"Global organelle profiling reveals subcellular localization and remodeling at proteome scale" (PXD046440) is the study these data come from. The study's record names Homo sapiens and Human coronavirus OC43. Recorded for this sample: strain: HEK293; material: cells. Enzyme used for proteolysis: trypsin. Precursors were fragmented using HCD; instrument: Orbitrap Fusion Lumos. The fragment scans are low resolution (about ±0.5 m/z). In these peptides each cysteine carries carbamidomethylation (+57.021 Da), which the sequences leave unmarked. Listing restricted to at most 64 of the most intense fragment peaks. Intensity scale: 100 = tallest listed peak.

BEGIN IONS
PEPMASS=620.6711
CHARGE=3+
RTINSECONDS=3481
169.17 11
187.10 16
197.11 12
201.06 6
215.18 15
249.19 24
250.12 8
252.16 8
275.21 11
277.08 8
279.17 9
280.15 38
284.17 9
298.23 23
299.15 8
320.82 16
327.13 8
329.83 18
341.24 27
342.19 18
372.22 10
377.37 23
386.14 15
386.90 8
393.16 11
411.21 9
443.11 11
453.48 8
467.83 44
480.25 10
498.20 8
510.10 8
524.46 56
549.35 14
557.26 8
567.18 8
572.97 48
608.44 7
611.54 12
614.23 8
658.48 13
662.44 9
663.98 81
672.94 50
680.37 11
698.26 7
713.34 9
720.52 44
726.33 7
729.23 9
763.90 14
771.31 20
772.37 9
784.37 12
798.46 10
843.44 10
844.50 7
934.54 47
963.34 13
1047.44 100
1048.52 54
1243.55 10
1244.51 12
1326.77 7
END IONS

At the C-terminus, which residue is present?
Proline, symbol P.

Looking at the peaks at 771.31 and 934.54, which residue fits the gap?
The interval measures 163.23 and matches tyrosine (Y), residue mass 163.06.

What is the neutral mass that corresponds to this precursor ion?
First m/z − 1.00728, then × 3: 1858.991 Da.

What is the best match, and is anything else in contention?
HHGPQTLYLPVTLSSIP (confident, 99%)

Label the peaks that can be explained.
215.18 = b4^2; 275.21 = b2; 279.17 = b5^2; 298.23 = y3-H2O; 329.83 = b6^2; 411.21 = b4-H2O; 467.83 = b8^2; 498.20 = y5-H2O; 524.46 = b9^2; 557.26 = b5; 572.97 = b10^2; 658.48 = b6; 663.98 = b12-H2O^2; 672.94 = b12^2; 698.26 = y7-H2O; 720.52 = b13-H2O^2; 729.23 = b13^2; 763.90 = b14-H2O^2; 771.31 = b7; 772.37 = b7 M+1; 934.54 = b8; 1047.44 = b9; 1048.52 = b9 M+1; 1243.55 = b11; 1326.77 = b12-H2O